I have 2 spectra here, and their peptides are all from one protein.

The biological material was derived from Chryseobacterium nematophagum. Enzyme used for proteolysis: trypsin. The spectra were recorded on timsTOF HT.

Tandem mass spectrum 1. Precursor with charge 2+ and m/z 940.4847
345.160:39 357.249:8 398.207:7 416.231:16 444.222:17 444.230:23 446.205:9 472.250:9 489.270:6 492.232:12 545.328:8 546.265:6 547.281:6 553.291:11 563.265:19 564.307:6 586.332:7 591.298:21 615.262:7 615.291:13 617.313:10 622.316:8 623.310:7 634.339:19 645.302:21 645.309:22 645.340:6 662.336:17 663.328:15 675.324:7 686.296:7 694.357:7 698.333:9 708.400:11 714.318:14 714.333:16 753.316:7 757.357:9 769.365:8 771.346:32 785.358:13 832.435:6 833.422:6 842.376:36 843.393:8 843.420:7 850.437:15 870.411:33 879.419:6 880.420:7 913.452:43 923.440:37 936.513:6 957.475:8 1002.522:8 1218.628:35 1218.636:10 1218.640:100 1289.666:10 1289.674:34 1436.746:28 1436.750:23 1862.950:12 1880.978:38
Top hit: MVNVFAPGQDIYSTIPK (prob. 99%)
Peak annotations:
m/z 345.160: b3
m/z 1289.674: y12
m/z 1436.746: y13
m/z 444.230: b4
m/z 645.309: b6-17
m/z 591.298: b5
m/z 634.339: a6
m/z 662.336: b6
m/z 416.231: a4
m/z 708.400: y6
m/z 1218.636: y11
m/z 545.328: y5
m/z 357.249: y3
m/z 936.513: y8
m/z 645.340: y12(2+)

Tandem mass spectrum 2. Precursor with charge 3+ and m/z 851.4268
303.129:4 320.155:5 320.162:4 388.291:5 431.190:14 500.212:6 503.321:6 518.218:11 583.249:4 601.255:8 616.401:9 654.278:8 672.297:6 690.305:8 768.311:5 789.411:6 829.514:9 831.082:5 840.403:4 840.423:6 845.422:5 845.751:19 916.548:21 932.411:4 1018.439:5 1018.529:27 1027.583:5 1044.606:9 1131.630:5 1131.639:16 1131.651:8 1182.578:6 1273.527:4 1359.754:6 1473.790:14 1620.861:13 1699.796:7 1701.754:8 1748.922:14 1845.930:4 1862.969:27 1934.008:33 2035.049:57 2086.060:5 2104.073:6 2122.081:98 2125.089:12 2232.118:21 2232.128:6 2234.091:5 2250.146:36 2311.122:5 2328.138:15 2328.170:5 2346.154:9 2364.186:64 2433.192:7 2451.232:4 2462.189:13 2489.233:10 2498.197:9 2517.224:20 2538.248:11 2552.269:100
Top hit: TSNQSTANQFNDLSQSGGVIDLKK (prob. 99%)
Peak annotations:
m/z 2552.269: p
m/z 2122.081: y20
m/z 2364.186: y22
m/z 2035.049: y19
m/z 2250.146: y21
m/z 1934.008: y18
m/z 1862.969: y17
m/z 916.548: y9
m/z 845.751: p-17(3+)
m/z 1131.639: y11
m/z 431.190: b4
m/z 1748.922: y16
m/z 1473.790: y14
m/z 1620.861: y15
m/z 518.218: b5
m/z 1044.606: y10
m/z 616.401: y5
m/z 2346.154: y22-18
m/z 829.514: y8
m/z 690.305: b7
m/z 601.255: b6-18
m/z 2433.192: y23-18
m/z 503.321: y4
m/z 500.212: b5-18
m/z 1182.578: y22(2+)
m/z 2232.128: y21-18
m/z 2104.073: y20-18
m/z 672.297: b7-18
m/z 1359.754: y13
m/z 845.422: p-18(3+)
m/z 388.291: y3
m/z 1027.583: y10-17
m/z 932.411: b9
m/z 1845.930: y17-17
m/z 2451.232: y23
m/z 303.129: b3

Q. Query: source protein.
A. Peptidase S8 (D1632_14605, A0A3M7L7S0).

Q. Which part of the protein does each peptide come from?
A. MVNVFAPGQDIYSTIPK (446-462), TSNQSTANQFNDLSQSGGVIDLKK (504-527).

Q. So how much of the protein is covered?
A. Residue count: 41 covered of 556 total (7%).